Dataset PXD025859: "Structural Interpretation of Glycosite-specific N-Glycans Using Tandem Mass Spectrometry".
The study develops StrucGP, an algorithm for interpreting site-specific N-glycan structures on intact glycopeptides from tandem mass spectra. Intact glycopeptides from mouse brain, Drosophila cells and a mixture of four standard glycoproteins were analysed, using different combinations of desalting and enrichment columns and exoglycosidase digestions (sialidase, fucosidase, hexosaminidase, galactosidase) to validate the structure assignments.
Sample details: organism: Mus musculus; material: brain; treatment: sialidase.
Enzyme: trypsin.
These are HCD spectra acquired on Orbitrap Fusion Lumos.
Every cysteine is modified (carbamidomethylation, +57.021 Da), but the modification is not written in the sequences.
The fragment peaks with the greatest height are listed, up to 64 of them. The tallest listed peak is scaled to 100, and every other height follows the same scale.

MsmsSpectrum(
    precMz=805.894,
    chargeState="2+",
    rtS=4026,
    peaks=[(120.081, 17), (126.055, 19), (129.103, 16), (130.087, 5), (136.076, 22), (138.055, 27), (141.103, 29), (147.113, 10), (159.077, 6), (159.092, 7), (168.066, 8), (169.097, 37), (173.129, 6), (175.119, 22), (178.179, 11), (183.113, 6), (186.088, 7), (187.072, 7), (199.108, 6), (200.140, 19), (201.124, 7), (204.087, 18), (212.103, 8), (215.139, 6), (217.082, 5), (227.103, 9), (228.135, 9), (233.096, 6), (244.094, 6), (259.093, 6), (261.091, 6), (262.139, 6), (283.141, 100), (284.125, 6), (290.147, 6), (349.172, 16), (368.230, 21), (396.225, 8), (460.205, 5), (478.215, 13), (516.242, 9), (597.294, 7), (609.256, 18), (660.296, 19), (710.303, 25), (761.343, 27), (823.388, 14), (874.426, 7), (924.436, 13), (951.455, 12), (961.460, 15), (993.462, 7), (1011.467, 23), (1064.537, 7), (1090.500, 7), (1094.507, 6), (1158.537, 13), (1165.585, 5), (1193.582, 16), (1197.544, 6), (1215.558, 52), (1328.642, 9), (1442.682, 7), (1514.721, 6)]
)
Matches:
- PANIGFSTLTMESDK, confident, 99%
Mods: none | Bonds covered: 13 of 14 | Observed mass: 1609.773 Da | Residues the ladder does not order: P1-A2
Ions assigned: 147.113 y1, 262.139 y2, 349.172 y3, 478.215 y4, 609.256 y5, 710.303 y6, 823.388 y7, 924.436 y8, 1011.467 y9, 1158.537 y10, 1215.558 y11, 1328.642 y12, 1442.682 y13, 169.097 b2, 283.141 b3, 396.225 b4, 129.103 y1-H2O, 130.087 y1-NH3, 460.205 y4-H2O, 993.462 y9-H2O, 1197.544 y11-H2O, 141.103 a2, 368.230 a4, 186.088 int. AN, 200.140 int. NI-CO, 215.139 int. TL, 217.082 int. ES, 228.135 int. NI, 233.096 int. TM, 261.091 int. ME, 120.081 imm(F)